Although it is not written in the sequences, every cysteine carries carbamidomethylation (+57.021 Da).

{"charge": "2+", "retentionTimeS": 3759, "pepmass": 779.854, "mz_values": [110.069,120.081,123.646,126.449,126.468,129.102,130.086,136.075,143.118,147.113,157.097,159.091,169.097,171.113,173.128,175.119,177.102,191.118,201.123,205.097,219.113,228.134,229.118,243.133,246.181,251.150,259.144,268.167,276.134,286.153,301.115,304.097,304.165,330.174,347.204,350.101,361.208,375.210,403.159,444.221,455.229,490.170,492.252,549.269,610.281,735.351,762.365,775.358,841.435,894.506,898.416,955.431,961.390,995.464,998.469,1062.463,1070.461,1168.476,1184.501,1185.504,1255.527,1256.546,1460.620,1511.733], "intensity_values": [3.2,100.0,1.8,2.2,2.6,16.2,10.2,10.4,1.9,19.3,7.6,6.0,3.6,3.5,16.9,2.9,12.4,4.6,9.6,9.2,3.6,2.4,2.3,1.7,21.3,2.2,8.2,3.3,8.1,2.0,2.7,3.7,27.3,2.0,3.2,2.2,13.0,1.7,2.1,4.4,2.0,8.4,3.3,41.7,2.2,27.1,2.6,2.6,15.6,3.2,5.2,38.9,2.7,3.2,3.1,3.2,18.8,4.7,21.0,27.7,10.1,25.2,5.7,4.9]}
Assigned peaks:
147.11 → y1 +K
246.18 → y2 +V
361.21 → y3 +D
492.25 → y4 +M
549.27 → y5 +G
735.35 → y6 +W
898.42 → y7 +Y
955.43 → y8 +G
1070.46 → y9 +D
1184.50 → y10 +N
1255.53 → y11 +A
157.10 → b2 +VG
304.17 → b3 +F
130.09 → y1-NH3
286.15 → b3-H2O
129.10 → a2
177.10 → int(GF-CO)
191.12 → int(FA-CO)
205.10 → int(GF)
219.11 → int(FA)
276.13 → int(GFA)
301.12 → int(AND)
304.10 → int(GMD)
120.08 → Imm-F
136.08 → Imm-Y
159.09 → Imm-W
1185.50 → y10+i
Rank 1: VGFANDGYWGMDVK - firm
Explained intensity: 73%
Cleavages seen: 12 of 13
Protein match: non-reducing end alpha-L-arabinofuranosidase (SMACR_03542, A0A8S9A4T6)
Neutral mass: 1557.693 Da
Order not fixed by the main ion series: V1-G2

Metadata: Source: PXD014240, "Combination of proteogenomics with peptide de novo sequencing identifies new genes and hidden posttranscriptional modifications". The sample analysed here came from Sordaria macrospora. Recorded for this sample: strain: R19027 (wild type); genotype: wild type; genome: PRJNA391581; material: mycelium; time: 7 days; medium: BMM liquid medium; method: trypsin digestion, pH 8. Proteins were proteolysed with trypsin.